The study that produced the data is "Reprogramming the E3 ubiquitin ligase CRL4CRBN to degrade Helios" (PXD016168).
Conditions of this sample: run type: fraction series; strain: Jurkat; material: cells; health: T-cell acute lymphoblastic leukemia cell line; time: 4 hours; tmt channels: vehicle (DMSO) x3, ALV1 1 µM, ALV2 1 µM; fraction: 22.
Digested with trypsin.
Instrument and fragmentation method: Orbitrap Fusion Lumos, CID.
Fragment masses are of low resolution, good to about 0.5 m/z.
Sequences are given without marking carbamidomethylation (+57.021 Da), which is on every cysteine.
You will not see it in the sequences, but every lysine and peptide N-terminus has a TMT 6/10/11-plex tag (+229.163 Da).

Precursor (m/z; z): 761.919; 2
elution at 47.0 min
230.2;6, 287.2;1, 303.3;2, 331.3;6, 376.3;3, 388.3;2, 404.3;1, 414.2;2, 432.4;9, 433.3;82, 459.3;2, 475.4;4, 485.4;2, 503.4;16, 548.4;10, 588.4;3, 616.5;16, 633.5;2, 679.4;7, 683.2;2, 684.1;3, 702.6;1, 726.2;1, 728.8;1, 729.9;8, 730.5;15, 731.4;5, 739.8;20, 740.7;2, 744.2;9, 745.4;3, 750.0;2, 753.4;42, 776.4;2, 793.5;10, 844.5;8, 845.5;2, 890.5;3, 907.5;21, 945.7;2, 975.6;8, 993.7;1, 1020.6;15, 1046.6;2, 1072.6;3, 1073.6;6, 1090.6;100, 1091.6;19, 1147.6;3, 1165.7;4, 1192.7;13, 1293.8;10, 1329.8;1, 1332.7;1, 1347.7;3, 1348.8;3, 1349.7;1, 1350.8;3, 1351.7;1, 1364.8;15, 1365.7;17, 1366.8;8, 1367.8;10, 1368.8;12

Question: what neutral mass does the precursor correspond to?
Evaluating 2 × (m/z − 1.00728) gives 1521.823 Da.

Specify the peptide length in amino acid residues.
Residue count: 10.

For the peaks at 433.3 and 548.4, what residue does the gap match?
A difference of 115.1 is observed; it matches aspartate (D), residue mass 115.0.

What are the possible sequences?
TTALNNMDGK
Confidence: 0.99
Lower-ranked matches: nothing close

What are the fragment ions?
b_8 1090.6, y_2 433.3, precursor-H2O^2+ 753.4, y_6 907.5, y_8 1091.6, b_4 616.5, b_3 503.4, y_7 1020.6, b_5 730.5, y_9 1192.7, y_5 793.5, y_3 548.4, b_2 432.4, b_6 844.5, b_7 975.6, y_4 679.4, b_1 331.3, b_5 M+1 731.4, a_3 475.4, y_1 376.3, b_9 1147.6, y_6-NH3 890.5, b_8-H2O 1072.6, y_5-H2O^2+ 388.3, b_6 M+1 845.5, b_3-H2O 485.4, a_1 303.3

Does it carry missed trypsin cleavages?
Missed cleavages: none.

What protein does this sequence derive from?
Lysine-specific demethylase RSBN1L (RSBN1L, Q6PCB5), residues 775 to 784.

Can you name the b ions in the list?
b1, b2, b3, b4, b5, b6, b7, b8 and b9.